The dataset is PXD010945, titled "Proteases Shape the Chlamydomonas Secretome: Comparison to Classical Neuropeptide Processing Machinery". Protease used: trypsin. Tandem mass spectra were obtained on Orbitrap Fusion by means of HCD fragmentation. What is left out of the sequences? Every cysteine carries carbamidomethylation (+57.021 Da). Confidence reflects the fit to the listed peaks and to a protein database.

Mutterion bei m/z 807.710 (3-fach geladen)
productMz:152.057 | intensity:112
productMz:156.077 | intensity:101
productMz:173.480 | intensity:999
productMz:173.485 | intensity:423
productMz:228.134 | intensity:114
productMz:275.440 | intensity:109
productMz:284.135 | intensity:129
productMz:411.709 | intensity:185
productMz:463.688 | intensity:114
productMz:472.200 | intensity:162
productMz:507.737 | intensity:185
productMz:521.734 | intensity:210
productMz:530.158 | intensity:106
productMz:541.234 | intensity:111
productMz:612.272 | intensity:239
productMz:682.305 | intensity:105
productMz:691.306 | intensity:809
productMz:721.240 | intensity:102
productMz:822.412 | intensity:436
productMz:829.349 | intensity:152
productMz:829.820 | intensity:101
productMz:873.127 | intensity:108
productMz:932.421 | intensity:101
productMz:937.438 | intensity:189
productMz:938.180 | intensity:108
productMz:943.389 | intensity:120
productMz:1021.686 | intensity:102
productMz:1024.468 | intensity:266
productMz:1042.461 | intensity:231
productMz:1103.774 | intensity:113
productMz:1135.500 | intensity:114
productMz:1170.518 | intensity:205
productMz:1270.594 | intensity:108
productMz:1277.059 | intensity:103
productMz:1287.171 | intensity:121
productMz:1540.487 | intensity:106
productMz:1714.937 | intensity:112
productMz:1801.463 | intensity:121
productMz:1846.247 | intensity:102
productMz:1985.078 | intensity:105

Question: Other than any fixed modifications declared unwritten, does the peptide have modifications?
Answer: Yes. To report: oxidation on M5.

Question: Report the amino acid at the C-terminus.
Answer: H (histidine).

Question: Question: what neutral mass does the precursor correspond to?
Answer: Neutral mass: 2420.108 Da; formula: (m/z − 1.00728) × 3.

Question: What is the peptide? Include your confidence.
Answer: SQSHM[+15.9949]LENVQVQSDPIAAADGAH 0.98

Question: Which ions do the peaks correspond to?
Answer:
y9	822.412
y11	1024.468
y7	612.272
b9	1042.461
b9^2	521.734
b10	1170.518
y10	937.438
y9^2	411.709
b8^2	472.200
b7	829.349
y3	284.135
b8	943.389
y12-NH3	1135.500
int(VQ)	228.134
b8-NH3^2	463.688
y6	541.234
b17-NH3^2	932.421
y1	156.077

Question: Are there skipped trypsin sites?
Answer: Missed sites: 0.

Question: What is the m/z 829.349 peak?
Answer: m/z 829.349 is b7: the first 7 residues (SQSHMLE), charge 1+.